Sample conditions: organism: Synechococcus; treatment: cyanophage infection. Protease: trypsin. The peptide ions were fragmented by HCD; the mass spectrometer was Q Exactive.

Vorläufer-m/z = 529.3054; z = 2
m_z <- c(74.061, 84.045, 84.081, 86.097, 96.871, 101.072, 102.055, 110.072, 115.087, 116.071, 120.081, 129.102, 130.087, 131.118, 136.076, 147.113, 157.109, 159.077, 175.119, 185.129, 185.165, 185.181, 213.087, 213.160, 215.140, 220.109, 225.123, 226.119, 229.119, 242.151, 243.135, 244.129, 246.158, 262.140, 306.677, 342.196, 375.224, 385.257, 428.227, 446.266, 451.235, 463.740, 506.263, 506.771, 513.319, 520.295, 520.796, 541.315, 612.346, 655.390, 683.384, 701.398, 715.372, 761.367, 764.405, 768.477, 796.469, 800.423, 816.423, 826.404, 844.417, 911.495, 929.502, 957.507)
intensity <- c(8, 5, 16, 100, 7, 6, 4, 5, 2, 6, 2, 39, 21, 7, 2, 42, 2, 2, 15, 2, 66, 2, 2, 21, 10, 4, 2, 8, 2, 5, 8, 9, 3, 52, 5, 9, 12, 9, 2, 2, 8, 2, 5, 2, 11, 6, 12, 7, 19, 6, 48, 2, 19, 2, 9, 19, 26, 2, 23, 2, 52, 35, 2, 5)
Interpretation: REAALAAIDK
Match confidence: secure, 99%
Other contenders: none found
PTMs: none
Intensity explained: 60%
Bond coverage: 6 of 9
Measured neutral mass: 1056.596 Da
Residues the ladder does not order: R1-A4
Peak assignments: Imm-E-H2O (84.045), Imm-K-NH3 (84.081), Imm-L/I (86.097), Imm-E (102.055), y1-H2O (129.102), y1-NH3 (130.087), y1 (147.113), internal-AL (185.129), internal-ID (229.119), y2-H2O (244.129), y2 (262.140), b6 2+ (306.677), b7 2+ (342.196), y3 (375.224), b4 (428.227), y4 (446.266), a5 (513.319), p-H2O 2+ (520.295), p-NH3 2+ (520.796), b5 (541.315), b6 (612.346), a7 (655.390), b7 (683.384), a8 (768.477), b8 (796.469), b9 (911.495)